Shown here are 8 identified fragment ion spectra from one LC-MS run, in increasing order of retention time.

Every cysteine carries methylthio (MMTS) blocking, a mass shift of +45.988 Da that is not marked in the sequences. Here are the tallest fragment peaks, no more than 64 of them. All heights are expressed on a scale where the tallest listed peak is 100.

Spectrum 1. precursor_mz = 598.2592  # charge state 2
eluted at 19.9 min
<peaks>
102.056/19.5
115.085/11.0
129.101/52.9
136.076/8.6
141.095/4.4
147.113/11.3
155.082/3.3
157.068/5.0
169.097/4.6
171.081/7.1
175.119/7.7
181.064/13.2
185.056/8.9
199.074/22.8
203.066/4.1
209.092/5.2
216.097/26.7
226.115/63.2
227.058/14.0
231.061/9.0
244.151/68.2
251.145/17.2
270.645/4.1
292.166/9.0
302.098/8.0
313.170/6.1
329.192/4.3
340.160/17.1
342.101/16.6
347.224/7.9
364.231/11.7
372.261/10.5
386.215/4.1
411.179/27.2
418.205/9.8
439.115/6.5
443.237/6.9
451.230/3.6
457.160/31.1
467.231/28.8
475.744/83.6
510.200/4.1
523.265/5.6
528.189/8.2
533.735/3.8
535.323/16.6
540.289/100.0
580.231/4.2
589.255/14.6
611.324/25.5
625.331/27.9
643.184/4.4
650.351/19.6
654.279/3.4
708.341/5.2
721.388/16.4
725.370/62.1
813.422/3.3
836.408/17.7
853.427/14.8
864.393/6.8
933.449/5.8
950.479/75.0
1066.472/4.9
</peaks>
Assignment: EDDDADYKPK (90%)
Elemental formula: C50H74N12O22; Share of listed intensity explained: 18%; Bond coverage: 7 of 9; Residues whose order the peaks leave open: K8-P9
Identified fragments:
102.056,a1
129.101,y1-H2O
136.076,Imm-Y
147.113,y1
372.261,y3
533.735,y9^2+
535.323,y4
589.255,precursor-H2O^2+
643.184,b6-H2O
650.351,y5
721.388,y6
836.408,y7
1066.472,y9
Looks chimeric with: NEPQNAPGGPGR, 2+, precursor 597.29. Ions: y1 175.119, y3 329.192, y4 386.215, y5 443.237, y6 540.289, y7 611.324, y8 725.370, y9 853.427, y10 950.479

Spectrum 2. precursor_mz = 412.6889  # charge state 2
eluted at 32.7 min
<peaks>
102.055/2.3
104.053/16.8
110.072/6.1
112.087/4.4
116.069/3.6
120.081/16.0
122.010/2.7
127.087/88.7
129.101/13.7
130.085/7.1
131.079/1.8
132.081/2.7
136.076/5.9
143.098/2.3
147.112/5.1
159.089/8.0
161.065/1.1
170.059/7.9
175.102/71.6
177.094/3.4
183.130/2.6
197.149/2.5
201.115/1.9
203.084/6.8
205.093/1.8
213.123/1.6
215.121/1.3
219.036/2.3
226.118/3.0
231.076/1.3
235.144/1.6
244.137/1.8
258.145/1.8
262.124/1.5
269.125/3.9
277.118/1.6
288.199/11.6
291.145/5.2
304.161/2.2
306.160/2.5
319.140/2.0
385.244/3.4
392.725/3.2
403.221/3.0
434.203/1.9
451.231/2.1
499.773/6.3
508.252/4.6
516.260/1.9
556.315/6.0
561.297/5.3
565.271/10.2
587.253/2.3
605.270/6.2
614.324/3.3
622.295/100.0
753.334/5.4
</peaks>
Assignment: AMGGGFER (99%)
Elemental formula: C34H53N11O11S; Share of listed intensity explained: 36%; Bond coverage: 6 of 7; Residues whose order the peaks leave open: E7-R8
Identified fragments:
102.055,Imm-E
104.053,Imm-M
112.087,Imm-R-NH3
120.081,Imm-F
203.084,b2
304.161,y2
319.140,internal GGGF
434.203,y3-NH3
451.231,y3
508.252,y4
565.271,y5
605.270,y6-NH3
622.295,y6
753.334,y7

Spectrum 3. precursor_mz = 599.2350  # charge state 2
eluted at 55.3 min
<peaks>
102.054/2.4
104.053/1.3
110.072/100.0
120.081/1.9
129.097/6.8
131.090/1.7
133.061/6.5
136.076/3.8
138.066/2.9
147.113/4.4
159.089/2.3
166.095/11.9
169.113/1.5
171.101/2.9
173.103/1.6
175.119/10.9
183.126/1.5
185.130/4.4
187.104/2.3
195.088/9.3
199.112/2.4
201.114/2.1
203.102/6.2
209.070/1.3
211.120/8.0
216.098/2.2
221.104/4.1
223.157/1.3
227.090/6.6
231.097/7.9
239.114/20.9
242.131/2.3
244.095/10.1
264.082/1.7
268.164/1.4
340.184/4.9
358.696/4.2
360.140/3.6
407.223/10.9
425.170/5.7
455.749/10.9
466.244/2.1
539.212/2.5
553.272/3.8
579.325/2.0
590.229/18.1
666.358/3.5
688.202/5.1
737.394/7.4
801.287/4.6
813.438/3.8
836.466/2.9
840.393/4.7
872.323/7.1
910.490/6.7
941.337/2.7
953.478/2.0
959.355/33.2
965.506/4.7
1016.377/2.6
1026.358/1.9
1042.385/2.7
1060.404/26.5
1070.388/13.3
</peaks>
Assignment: HTSALCNTCR (99%)
Elemental formula: C44H76N16O15S4; Share of listed intensity explained: 54%; Bond coverage: 6 of 9; Residues whose order the peaks leave open: C6-C9
Identified fragments:
110.072,Imm-H
175.119,y1
185.130,internal AL
211.120,a2
216.098,internal NT
221.104,b2-H2O
239.114,b2
590.229,precursor-H2O^2+
688.202,y5
801.287,y6
872.323,y7
959.355,y8
1042.385,y9-H2O
1060.404,y9

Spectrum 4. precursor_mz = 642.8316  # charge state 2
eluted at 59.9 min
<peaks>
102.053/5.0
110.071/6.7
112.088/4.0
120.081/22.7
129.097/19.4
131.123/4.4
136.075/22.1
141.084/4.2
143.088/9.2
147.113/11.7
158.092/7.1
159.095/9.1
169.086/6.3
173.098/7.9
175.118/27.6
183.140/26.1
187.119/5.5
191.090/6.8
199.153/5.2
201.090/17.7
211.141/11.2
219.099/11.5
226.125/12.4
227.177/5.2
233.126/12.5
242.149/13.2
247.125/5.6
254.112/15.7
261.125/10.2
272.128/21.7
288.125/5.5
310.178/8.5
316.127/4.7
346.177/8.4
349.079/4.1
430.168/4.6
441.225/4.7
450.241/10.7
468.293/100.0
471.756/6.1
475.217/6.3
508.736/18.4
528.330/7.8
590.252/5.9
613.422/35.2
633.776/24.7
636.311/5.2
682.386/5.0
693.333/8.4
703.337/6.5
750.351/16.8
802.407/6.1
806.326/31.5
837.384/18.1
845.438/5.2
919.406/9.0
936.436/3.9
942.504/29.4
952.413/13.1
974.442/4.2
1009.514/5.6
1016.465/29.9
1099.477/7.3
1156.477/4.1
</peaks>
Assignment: EAAAPYVDPPVR (99%)
Elemental formula: C58H89N15O18; Share of listed intensity explained: 34%; Bond coverage: 7 of 11; Residues whose order the peaks leave open: E1-A2, V7-D8, P9-V11
Identified fragments:
102.053,a1
112.088,Imm-R-NH3
136.075,Imm-Y
158.092,y1-NH3
175.118,y1
201.090,b2
254.112,b3-H2O
272.128,b3
468.293,y4
471.756,y8^2+
475.217,internal PYVD
682.386,y6
845.438,y7
942.504,y8
Looks chimeric with: QGFDSGGWSTSR, 2+, precursor 642.78. Ions: y5 636.311, y6 693.333, y7 750.351, y8 837.384, y9 952.413, y10 1099.477

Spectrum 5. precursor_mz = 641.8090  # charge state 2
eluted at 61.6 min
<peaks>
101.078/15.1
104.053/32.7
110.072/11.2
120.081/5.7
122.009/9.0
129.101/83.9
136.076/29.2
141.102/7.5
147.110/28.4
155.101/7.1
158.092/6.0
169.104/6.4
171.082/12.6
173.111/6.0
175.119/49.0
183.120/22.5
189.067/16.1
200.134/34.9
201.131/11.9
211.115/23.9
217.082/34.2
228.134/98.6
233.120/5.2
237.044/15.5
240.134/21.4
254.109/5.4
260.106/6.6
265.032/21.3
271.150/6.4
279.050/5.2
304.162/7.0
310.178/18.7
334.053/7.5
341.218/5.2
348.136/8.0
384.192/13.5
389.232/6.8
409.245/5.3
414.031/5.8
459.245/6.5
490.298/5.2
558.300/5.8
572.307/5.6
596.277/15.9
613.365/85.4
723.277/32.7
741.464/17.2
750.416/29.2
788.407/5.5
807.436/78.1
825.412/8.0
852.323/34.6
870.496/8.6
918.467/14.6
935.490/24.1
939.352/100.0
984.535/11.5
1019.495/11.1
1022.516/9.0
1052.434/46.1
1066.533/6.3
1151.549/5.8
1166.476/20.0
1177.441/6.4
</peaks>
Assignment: TDMQGPYTTLR (99%)
Elemental formula: C54H87N15O19S; Share of listed intensity explained: 24%; Bond coverage: 6 of 10; Residues whose order the peaks leave open: T1-D2, P6-Y7, T8-L10
Identified fragments:
104.053,Imm-M
136.076,Imm-Y
158.092,y1-NH3
175.119,y1
217.082,b2
459.245,y8-H2O^2+
490.298,y4
750.416,y6
807.436,y7
918.467,y8-NH3
935.490,y8
1066.533,y9
Looks chimeric with: DCCEKPIVER, 2+, precursor 642.27. Ions: b2 265.032, y2 304.162, b3 414.031, y5 613.365, y6 741.464, y8 1019.495

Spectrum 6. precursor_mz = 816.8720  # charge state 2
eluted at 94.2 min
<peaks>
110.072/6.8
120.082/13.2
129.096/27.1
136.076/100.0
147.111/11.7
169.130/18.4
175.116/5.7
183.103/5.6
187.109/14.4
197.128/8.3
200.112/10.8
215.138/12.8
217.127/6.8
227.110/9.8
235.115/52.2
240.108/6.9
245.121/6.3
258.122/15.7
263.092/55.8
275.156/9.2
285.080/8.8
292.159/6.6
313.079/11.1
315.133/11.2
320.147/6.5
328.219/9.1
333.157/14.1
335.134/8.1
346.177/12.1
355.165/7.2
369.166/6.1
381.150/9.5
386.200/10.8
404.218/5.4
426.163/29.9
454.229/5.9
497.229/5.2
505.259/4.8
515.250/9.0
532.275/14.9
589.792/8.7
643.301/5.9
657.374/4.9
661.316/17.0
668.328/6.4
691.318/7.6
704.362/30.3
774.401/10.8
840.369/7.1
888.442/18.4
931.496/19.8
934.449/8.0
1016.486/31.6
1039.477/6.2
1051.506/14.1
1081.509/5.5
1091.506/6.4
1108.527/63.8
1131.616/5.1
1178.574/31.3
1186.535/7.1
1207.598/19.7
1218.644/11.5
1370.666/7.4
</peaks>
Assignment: LCYVGYNIEQEQK (99%)
Elemental formula: C71H109N17O23S2; Share of listed intensity explained: 40%; Bond coverage: 10 of 12; Residues whose order the peaks leave open: L1-C2, E11-Q12
Identified fragments:
136.076,Imm-Y
147.111,y1
263.092,b2
335.134,internal GYN
386.200,y3-H2O
404.218,y3
515.250,y4-NH3
532.275,y4
643.301,y5-H2O
661.316,y5
774.401,y6
888.442,y7
1051.506,y8
1091.506,y9-NH3
1108.527,y9
1207.598,y10
1370.666,y11

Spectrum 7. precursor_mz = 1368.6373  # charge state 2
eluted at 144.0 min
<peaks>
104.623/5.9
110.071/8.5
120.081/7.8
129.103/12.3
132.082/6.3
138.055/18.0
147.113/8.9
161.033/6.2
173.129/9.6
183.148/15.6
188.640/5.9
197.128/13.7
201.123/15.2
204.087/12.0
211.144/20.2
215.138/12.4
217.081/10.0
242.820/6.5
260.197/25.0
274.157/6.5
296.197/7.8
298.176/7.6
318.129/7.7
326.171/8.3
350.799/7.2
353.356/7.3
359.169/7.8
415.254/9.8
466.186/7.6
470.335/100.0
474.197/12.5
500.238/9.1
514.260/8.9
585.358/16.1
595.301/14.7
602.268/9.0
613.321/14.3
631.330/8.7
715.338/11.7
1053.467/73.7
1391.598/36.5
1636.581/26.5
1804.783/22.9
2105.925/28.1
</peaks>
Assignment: LTVTDTPGFGDQINNENCWDPIIK (90%)
Elemental formula: C119H182N30O40S2; Share of listed intensity explained: 73%; Bond coverage: 9 of 23; Residues whose order the peaks leave open: L1-T2, V3-T4, D5-T6, P7-F9, G10-I13, N14-W19, P21-I22
Identified fragments:
120.081,Imm-F
129.103,y1-H2O
147.113,y1
173.129,internal TV-CO
183.148,internal PI-CO
197.128,b2-H2O
201.123,internal TV
211.144,internal PI
215.138,b2
217.081,internal TD
260.197,y2
296.197,b3-H2O
318.129,internal TDT
326.171,internal DPI
359.169,internal PGFG
415.254,b4
470.335,y4
474.197,internal PGFGD
585.358,y5
613.321,b6-H2O
631.330,b6
1053.467,y18^2+
1391.598,y11
1804.783,y15
2105.925,y18

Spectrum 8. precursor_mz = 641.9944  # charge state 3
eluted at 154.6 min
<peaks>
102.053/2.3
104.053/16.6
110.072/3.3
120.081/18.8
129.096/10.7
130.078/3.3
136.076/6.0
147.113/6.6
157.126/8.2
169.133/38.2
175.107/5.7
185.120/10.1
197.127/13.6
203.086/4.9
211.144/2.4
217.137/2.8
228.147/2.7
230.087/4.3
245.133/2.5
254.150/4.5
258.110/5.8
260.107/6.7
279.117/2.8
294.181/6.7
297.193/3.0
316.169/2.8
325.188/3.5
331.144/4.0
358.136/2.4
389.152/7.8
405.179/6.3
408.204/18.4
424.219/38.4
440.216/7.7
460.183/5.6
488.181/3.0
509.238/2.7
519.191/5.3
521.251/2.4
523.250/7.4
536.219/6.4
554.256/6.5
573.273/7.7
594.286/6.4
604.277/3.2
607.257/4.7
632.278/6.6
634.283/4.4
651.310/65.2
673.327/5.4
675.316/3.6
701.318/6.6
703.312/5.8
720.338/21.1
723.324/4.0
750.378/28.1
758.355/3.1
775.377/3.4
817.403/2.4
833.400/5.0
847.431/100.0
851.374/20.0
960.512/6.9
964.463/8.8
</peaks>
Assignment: LAMQEFMILPVGADNFK (99%)
Elemental formula: C88H138N20O24S2; Share of listed intensity explained: 77%; Bond coverage: 12 of 16; Residues whose order the peaks leave open: L1-M3, Q4-E5, D14-N15
Identified fragments:
104.053,Imm-M
120.081,Imm-F
147.113,y1
169.133,internal PV-CO
197.127,internal PV
203.086,internal AM
211.144,internal LP
217.137,internal MI-CO
245.133,internal MI
254.150,internal PVG
258.110,internal QE
260.107,internal MQ
279.117,internal FM
294.181,y2
316.169,b3
325.188,internal PVGA
331.144,internal AMQ
358.136,internal GADN
405.179,internal QEF
424.219,y8^2+
440.216,internal PVGAD
460.183,internal AMQE
523.250,y4
536.219,internal MQEF
554.256,internal PVGADN
573.273,b5
594.286,y5
634.283,y6-NH3
651.310,y6
703.312,b6-NH3
720.338,b6
750.378,y7
847.431,y8
851.374,b7
960.512,y9
964.463,b8

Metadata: Organism of origin: Gallus gallus. The study asks how chicken astrovirus infection, linked to white chick syndrome, changes the spleen proteome. Twenty-one-day-old specific-pathogen-free White Leghorn chickens were orally infected with the virus or given PBS, and spleens taken 4 days later were compared by label-free quantitative proteomics and integrated with earlier RNA-seq data. Sample details: strain: specific-pathogen-free White Leghorn; material: spleen; time: 4 days post-infection. For digestion, trypsin was used. What were the spectra measured on? Q Exactive.